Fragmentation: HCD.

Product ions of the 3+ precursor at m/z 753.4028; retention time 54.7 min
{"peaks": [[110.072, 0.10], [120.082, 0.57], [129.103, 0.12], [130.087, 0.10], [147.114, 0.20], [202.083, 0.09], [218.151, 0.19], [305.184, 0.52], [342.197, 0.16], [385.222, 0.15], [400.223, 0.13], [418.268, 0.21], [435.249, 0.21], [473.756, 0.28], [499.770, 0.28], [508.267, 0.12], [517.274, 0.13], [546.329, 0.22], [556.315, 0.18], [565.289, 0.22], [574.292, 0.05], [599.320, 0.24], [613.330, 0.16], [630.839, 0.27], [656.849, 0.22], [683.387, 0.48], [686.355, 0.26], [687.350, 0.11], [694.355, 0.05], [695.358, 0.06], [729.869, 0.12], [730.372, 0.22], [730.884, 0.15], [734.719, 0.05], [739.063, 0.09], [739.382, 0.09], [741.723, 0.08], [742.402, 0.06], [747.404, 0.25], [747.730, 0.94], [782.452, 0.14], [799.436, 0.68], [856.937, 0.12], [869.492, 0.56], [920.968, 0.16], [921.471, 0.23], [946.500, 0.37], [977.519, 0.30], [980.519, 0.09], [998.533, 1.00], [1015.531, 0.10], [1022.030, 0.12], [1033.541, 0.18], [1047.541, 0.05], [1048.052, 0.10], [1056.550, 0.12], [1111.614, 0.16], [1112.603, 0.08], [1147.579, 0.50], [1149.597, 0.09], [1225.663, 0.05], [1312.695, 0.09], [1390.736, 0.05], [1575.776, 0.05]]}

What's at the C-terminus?
K, that is, lysine.

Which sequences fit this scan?
RLDVDSLFSNIESVHQISAK (0.99)

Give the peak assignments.
imm. H	110.072
imm. F	120.082
y1-H2O	129.103
y1-NH3	130.087
y1	147.114
int(SN)	202.083
y2	218.151
y3	305.184
y6++	342.197
b3	385.222
b7++	400.223
y4	418.268
y8++	435.249
b8++	473.756
y9++	499.770
b9-H2O++	508.267
b9++	517.274
y5	546.329
y10++	556.315
b10-H2O++	565.289
b10++	574.292
b5	599.320
y11++	613.330
b11++	630.839
y12++	656.849
y6	683.387
b6	686.355
b12++	695.358
b13-H2O++	729.869
p-H2O+++	747.404
p-NH3+++	747.730
y7	782.452
b7	799.436
b15++	856.937
y8	869.492
b16++	920.968
b16++ iso1	921.471
b8	946.500
b17++	977.519
y9-H2O	980.519
y9	998.533
b9-H2O	1015.531
b9	1033.541
b19-H2O++	1047.541
b19++	1056.550
y10	1111.614
b10	1147.579
y11	1225.663
y12	1312.695

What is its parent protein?
Rho guanine nucleotide exchange factor 38 (ARHGEF38, Q9NXL2), residues 131 to 150.